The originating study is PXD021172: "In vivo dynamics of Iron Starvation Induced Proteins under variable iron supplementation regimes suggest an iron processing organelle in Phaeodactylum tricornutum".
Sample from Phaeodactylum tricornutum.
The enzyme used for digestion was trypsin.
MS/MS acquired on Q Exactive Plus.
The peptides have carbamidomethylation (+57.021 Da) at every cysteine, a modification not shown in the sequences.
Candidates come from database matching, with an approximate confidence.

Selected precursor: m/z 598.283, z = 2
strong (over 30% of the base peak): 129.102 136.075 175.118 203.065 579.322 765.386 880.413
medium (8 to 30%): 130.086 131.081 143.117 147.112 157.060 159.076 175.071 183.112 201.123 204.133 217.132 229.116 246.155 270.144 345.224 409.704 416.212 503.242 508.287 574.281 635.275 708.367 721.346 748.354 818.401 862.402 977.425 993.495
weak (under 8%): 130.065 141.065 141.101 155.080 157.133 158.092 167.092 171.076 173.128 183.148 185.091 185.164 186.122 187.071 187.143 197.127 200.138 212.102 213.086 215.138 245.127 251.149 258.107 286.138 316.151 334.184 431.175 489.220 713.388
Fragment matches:
175.118: y1 +R
246.155: y2 +A
345.224: y3 +V
508.287: y4 +Y
579.322: y5 +A
708.367: y6 +E
765.386: y7 +G
880.413: y8 +D
993.495: y9 +L
203.065: b2 +SD
316.151: b3 +L
431.175: b4 +D
158.092: y1-NH3
748.354: y7-NH3
862.402: y8-H2O
175.071: a2
159.076: int(GE-CO)
187.071: int(GE)
201.123: int(DL-CO)
229.116: int(DL)
258.107: int(GEA)
286.138: int(LDG)
136.075: imm. Y
Putative peptide: SDLDGEAYVAR [99%]
Modifications: none | Elemental formula: C50H78N14O20 | Calculated monoisotopic mass: 1194.5517 Da | Backbone bonds with an ion: 9 of 10 | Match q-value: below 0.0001 | Protein match: SLC26A/SulP transporter domain-containing protein (PHATRDRAFT_45325, B7FXA6) | Residues: 74-84 | Taxon: Phaeodactylum tricornutum | Measured neutral mass: 1194.551 Da | Residues the ladder does not order: S1-D2